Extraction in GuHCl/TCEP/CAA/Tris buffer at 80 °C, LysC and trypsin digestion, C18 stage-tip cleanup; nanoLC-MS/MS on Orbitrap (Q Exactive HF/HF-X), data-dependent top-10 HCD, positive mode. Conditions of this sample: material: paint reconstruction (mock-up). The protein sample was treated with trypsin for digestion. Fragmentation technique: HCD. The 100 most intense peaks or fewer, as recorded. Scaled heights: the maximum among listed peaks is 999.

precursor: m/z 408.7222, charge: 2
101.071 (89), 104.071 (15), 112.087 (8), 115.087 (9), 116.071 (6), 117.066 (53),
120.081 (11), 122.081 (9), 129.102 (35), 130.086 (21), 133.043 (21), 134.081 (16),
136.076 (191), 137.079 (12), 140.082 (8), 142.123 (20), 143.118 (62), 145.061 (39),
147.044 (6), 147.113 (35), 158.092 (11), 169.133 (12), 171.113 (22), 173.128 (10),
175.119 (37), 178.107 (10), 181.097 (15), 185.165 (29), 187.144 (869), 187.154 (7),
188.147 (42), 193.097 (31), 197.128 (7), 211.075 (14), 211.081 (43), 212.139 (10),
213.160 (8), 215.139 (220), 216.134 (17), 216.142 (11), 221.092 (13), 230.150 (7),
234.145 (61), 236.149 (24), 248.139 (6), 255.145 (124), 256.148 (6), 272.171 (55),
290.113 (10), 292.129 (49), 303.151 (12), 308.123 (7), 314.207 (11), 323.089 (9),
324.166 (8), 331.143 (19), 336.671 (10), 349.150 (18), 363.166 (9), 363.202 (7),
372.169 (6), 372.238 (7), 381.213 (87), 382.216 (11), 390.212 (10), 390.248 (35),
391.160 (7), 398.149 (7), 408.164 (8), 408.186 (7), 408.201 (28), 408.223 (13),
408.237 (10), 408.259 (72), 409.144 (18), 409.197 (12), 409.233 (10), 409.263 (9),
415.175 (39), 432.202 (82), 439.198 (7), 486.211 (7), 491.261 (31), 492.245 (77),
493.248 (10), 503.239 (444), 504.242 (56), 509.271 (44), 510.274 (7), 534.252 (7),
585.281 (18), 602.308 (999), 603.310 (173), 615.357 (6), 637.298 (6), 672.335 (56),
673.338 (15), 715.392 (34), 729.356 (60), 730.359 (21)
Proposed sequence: TLVAC[+57.0215]PR
Est. probability: 99%
Modifications: carbamidomethylation on C5
Molecular formula: C34H61N11O10S
Calculated monoisotopic mass: 815.4324 Da
Precursor mass error: -3.1 ppm
Cleavages seen: 6 of 6
Source protein: Ovoinhibitor (SPINK5, P10184)
Residues: 217-223
Species: Gallus gallus
Measured neutral mass: 815.430 Da
Residues the ladder does not order: none
Peak identities: 175.119: y1, 272.171: y2, 432.202: y3, 503.239: y4, 602.308: y5, 715.392: y6, 215.139: b2, 314.207: b3, 158.092: y1-NH3, 255.145: y2-NH3, 415.175: y3-NH3, 486.211: y4-NH3, 585.281: y5-NH3, 197.128: b2-H2O, 187.144: a2, 143.118: VA-CO internal, 171.113: VA internal, 185.165: LV-CO internal, 213.160: LV internal, 331.143: VAC[+57.0215] internal, 112.087: imm. R-NH3, 133.043: imm. C(cam), 188.147: a2 13C, 216.142: b2 13C, 256.148: y2-NH3 13C, 504.242: y4 13C, 603.310: y5 13C